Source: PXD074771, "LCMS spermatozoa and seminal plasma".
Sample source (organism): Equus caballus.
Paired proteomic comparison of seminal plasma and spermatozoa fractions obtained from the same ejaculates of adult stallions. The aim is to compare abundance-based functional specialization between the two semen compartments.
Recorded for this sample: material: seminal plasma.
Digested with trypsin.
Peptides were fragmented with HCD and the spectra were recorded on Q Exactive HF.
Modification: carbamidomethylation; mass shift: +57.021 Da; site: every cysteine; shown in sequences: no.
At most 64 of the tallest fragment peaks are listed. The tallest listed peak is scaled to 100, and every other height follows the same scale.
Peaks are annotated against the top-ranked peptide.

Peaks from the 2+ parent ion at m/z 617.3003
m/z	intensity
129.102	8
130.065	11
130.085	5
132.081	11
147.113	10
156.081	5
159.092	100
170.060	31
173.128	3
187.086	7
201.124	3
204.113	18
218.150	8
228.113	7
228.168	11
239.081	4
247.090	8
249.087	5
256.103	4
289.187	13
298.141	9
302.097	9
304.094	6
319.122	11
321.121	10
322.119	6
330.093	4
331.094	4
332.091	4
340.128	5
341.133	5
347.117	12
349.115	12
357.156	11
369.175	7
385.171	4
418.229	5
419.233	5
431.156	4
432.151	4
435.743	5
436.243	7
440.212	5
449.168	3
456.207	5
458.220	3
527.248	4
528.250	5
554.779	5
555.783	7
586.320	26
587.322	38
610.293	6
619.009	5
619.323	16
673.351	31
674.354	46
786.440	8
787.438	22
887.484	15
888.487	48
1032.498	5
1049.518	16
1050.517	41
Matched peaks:
ion	m/z
y1-18	129.102
y1-17	130.085
y1	147.113
Imm-W	159.092
y2-17	201.124
y2	218.150
y3	289.187
internal PAE	298.141
a2	319.122
b2	347.117
internal PAEA	369.175
internal SPAE	385.171
y4	418.229
internal PAEAA	440.212
y6	586.320
y7	673.351
y8	786.440
y9	887.484
Hits:
- WCTISPAEAAK, 0.99
Chemical formula: C54H84N14O17S
Precursor mass error: +0.1 ppm
Explained intensity: 36%
Backbone bonds with an ion: 8 of 10
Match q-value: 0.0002
From protein: Lactotransferrin (LTF, O77811)
Residues: 14-24
Protein's organism: Equus caballus
Precursor neutral mass: 1232.586 Da